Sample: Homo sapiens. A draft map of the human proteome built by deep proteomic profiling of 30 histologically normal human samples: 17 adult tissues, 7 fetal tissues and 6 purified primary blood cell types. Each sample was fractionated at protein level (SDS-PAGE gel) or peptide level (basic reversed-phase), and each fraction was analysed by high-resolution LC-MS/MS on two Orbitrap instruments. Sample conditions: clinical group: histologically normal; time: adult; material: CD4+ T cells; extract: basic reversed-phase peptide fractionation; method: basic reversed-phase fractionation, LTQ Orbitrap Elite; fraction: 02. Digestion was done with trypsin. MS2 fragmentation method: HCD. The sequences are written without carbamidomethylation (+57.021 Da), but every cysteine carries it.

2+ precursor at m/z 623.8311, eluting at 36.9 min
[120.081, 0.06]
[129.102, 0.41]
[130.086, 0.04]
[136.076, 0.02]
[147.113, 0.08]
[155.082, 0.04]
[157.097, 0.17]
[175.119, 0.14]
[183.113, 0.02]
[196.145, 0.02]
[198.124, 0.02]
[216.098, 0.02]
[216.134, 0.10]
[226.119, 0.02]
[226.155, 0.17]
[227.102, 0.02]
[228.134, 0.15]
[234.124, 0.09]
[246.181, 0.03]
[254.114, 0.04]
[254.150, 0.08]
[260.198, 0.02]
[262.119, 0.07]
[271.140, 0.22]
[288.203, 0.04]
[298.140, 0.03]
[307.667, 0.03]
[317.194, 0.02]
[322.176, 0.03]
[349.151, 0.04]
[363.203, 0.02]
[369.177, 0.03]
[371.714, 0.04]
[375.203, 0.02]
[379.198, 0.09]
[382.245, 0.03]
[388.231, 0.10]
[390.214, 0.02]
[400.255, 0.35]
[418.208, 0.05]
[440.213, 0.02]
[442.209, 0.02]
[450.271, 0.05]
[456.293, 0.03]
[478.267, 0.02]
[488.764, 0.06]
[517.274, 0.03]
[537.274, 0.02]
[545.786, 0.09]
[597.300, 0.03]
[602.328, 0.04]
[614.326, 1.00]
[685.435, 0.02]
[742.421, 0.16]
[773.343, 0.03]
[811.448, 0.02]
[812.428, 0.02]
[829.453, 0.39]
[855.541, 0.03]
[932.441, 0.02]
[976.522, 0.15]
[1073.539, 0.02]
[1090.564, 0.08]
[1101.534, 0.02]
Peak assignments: imm(F) (120.081) | a1 (129.102) | b1 (157.097) | y1 (175.119) | int SK-18 (198.124) | int SK (216.134) | int KP (226.155) | int PE (227.102) | int NF-28 (234.124) | b2-17 (254.114) | int NF (262.119) | b2 (271.140) | int PEA (298.140) | y6(2+) (307.667) | y3 (317.194) | int NFS (349.151) | y7-17(2+) (363.203) | int PEAA (369.177) | y7(2+) (371.714) | y4 (388.231) | a3 (390.214) | b3 (418.208) | int PEAAA (440.213) | y9(2+) (488.764) | y5 (517.274) | y10-17(2+) (537.274) | y10(2+) (545.786) | y6-17 (597.300) | y6 (614.326) | y7 (742.421) | y8-18 (811.448) | y8-17 (812.428) | y8 (829.453) | y9 (976.522) | y10-17 (1073.539) | y10 (1090.564)
Call: [Carbamyl]-INFSKPEAAAR
Probability correct: 99%
Elemental formula: C54H87N17O17
Monoisotopic mass: 1245.6466 Da
Mass error: +0.9 ppm
Share of listed intensity explained: 74%
Protein: Calcipressin-3 (RCAN3, Q9UKA8)
Protein positions: 92-102
Taxon: Homo sapiens
Precursor neutral mass: 1245.648 Da